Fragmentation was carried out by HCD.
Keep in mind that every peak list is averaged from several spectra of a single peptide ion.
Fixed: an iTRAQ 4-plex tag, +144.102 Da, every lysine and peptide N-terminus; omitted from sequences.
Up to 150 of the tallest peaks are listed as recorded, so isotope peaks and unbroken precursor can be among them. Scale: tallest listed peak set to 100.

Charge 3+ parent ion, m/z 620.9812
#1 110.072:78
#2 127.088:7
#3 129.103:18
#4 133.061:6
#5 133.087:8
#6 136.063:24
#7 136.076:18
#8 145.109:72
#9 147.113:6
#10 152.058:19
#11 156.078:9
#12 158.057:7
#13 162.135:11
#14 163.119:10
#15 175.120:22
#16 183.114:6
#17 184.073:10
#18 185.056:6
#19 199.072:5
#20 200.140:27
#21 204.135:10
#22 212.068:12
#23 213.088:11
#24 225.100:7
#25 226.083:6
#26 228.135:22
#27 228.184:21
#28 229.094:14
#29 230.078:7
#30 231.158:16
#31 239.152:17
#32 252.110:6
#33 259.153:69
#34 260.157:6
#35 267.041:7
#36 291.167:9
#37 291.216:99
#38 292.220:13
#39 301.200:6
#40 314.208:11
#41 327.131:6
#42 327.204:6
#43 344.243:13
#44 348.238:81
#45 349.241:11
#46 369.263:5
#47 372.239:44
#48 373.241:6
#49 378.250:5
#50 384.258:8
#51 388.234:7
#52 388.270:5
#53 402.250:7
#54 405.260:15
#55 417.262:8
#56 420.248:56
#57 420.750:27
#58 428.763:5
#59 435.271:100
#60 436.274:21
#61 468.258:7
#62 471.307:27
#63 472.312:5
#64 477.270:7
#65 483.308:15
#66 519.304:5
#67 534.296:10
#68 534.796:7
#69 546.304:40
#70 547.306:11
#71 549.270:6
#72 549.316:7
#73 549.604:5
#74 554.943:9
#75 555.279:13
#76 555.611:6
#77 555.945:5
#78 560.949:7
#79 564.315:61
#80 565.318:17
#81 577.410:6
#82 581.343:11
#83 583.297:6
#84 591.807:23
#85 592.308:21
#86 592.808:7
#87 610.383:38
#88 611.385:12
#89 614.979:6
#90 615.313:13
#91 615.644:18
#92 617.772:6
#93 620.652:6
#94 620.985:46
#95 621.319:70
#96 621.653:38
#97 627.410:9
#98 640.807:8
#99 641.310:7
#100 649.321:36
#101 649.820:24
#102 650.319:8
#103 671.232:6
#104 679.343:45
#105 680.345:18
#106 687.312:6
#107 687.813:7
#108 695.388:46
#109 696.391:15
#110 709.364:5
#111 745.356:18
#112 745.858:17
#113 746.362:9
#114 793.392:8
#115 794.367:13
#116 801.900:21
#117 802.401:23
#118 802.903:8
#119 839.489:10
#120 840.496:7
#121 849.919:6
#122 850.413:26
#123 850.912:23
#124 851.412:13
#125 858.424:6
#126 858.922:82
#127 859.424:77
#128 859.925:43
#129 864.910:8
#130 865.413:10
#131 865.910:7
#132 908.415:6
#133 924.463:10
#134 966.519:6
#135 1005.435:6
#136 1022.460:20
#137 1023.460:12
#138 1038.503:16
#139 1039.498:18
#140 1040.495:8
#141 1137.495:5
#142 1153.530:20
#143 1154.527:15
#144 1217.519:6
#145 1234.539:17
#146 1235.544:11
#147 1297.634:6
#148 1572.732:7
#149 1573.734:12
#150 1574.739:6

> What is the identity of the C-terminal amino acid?
Residue: lysine (K).

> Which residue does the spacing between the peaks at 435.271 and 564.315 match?
The gap is 129.044, which matches glutamate (E), residue mass 129.043.

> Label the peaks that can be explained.
435.27	y3
291.22	y1
348.24	y2
145.11	cleaved tag
621.32	prec^3 M+1
259.15	b1
564.32	y4
420.25	b6^2
620.99	prec^3
679.34	y5
372.24	b2
546.30	y4-18
610.38	b4-17
621.65	prec^3 M+2
649.32	b10^2
420.75	b6^2 M+1
471.31	b3
649.82	b10^2 M+1
591.81	b9^2
802.40	y13^2 M+1
592.31	b9^2 M+1
801.90	y13^2
436.27	y3 M+1
1022.46	y8
680.35	y5 M+1
745.36	y12^2
615.64	prec-17^3 M+1
565.32	y4 M+1
745.86	y12^2 M+1
1234.54	y10
231.16	a1
229.09	internal NN
344.24	a2
292.22	y1 M+1
615.31	prec-17^3
794.37	y6
611.39	b4-17 M+1
1023.46	y8 M+1
547.31	y4-18 M+1
1235.54	y10 M+1
349.24	y2 M+1
213.09	internal PD
314.21	b4^2
839.49	b6
534.30	b8^2
627.41	b4
746.36	y12^2 M+2
802.90	y13^2 M+2
640.81	b10-17^2
793.39	y13-17^2
650.32	b10^2 M+2
417.26	y3-18
534.80	b8^2 M+1
468.26	internal VRPD
230.08	internal DN
641.31	b10-17^2 M+1
592.81	b9^2 M+2
477.27	b7^2
687.81	y11-17^2 M+1
840.50	b6 M+1
908.42	y7
583.30	b9-17^2
671.23	internal PDNNDD
614.98	prec-18^3
327.13	internal PDN
617.77	y10^2
1217.52	y10-17
260.16	b1 M+1
1005.44	y8-17
1297.63	b10
687.31	y11-17^2
373.24	b2 M+1
472.31	b3 M+1
369.26	internal IVR

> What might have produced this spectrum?
NIVRPDNNDDESGK
ID confidence: near certain, 99%

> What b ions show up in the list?
b1, b2, b3, b4, b6, b7, b8, b9 and b10.

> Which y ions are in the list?
y1, y2, y3, y4, y5, y6, y7, y8, y10, y12 and y13.

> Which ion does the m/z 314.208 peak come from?
For m/z 314.208, the assignment is b4^2: the first 4 residues (NIVR), charge 2+.